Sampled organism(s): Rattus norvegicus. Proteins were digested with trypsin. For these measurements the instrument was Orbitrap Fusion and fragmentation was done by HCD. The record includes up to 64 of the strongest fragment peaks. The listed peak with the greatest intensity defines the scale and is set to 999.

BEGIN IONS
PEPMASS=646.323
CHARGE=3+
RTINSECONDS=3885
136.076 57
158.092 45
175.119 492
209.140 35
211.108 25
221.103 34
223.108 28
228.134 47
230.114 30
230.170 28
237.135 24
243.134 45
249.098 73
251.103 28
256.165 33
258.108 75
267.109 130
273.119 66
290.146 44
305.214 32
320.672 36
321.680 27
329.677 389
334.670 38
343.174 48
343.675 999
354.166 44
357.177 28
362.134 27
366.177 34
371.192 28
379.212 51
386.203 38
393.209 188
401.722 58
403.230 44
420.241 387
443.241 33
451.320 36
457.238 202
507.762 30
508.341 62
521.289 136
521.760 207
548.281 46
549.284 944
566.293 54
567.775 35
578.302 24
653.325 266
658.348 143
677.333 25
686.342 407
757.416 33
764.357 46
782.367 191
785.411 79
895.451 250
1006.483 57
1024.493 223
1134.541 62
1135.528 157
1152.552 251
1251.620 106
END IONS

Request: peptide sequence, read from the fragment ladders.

The precursor m/z of 646.323 at charge 3+ translates to a neutral mass of 1935.947 Da.

y ions: C-terminus first, starting mass water plus a proton (19.018):
y1 175.119: +156.101 = R
y2 290.146: +115.027 = D
y3 403.230: +113.084 = L/I
y4 566.293: +163.063 = Y
y5 653.325: +87.032 = S
y6 782.367: +129.042 = E
y7 895.451: +113.084 = L/I
y8 1024.493: +129.042 = E
y9 1152.552: +128.059 = Q
y10 1251.620: +99.068 = V
Last y -> MH+ (whole peptide): 685.33 = a gap (residues unknown)

From the N-terminus, the b series, with one proton (1.007) as its origin:
b1 420.241: +419.234 = D with the terminal +304.21
b2 549.284: +129.043 = E
b3 686.342: +137.058 = H
b4 785.411: +99.069 = V

Result: (+304.21)-DEHVQELESYIDR, 1935.950 Da (calculated). Telling L from I takes more than these masses.

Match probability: 0.99
Labelled peaks:
| m/z | ion |
|---|---|
| 175.12 | y1 |
| 290.15 | y2 |
| 403.23 | y3 |
| 566.29 | y4 |
| 653.33 | y5 |
| 782.37 | y6 |
| 895.45 | y7 |
| 1024.49 | y8 |
| 1152.55 | y9 |
| 1251.62 | y10 |
| 420.24 | b1 |
| 549.28 | b2 |
| 686.34 | b3 |
| 343.68 | b3 2+ |
| 785.41 | b4 |
| 393.21 | b4 2+ |
| 457.24 | b5 2+ |
| 521.76 | b6 2+ |
| 578.30 | b7 2+ |
| 158.09 | y1-NH3 |
| 273.12 | y2-NH3 |
| 386.20 | y3-NH3 |
| 548.28 | y4-H2O |
| 764.36 | y6-H2O |
| 1006.48 | y8-H2O |
| 1134.54 | y9-H2O |
| 1135.53 | y9-NH3 |
| 567.78 | y9-H2O 2+ |
| 334.67 | b3-H2O 2+ |
| 677.33 | b9-H2O 2+ |
| 521.29 | a2 |
| 658.35 | a3 |
| 757.42 | a4 |
| 209.14 | internal-HV-CO |
| 223.11 | internal-SY-CO |
| 228.13 | internal-VQ |
| 230.11 | internal-QE-CO |
| 237.14 | internal-HV |
| 243.13 | internal-EL |
| 249.10 | internal-EH-H2O |
| 251.10 | internal-SY |
| 258.11 | internal-QE |
| 267.11 | internal-EH |
| 357.18 | internal-VQE |
| 366.18 | internal-EHV |
| 371.19 | internal-QEL |
| 136.08 | immonium Y |
| 305.21 | tag ion |